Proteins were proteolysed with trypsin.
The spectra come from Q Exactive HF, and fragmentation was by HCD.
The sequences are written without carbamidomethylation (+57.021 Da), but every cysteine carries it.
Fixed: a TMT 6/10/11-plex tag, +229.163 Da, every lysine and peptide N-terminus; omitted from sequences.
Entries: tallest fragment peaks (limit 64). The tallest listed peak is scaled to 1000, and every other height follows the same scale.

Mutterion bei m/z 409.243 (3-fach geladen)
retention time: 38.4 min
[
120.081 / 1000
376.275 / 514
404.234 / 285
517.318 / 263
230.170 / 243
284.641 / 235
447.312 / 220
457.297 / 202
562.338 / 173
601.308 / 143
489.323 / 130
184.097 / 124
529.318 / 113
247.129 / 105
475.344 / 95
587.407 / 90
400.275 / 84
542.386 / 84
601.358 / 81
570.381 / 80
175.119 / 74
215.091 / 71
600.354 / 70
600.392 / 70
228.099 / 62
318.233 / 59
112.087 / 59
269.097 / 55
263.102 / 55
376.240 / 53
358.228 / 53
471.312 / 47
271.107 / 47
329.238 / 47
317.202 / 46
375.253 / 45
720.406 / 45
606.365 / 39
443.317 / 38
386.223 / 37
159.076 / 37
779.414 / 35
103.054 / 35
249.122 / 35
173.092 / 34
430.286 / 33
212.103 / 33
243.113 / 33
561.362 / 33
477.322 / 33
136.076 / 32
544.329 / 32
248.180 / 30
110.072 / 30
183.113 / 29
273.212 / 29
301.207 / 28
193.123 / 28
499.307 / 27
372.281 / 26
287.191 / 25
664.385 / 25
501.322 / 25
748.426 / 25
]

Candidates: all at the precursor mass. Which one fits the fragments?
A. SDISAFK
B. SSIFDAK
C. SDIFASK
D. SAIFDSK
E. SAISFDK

B, peptide SSIFDAK. Matching the b and y ions to the spectrum gives 2 for A, 8 for B, 2 for C, 3 for D and 3 for E.

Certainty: very high
Interpreted peaks: 120.081 (imm. F) | 376.275 (y1) | 404.234 (b2) | 517.318 (b3) | 230.170 (cleaved tag) | 447.312 (y2) | 562.338 (y3) | 489.323 (a3) | 263.102 (internal FD) | 376.240 (a2) | 317.202 (b1) | 386.223 (b2-18) | 779.414 (b5) | 430.286 (y2-17) | 544.329 (y3-18) | 499.307 (b3-18) | 664.385 (b4)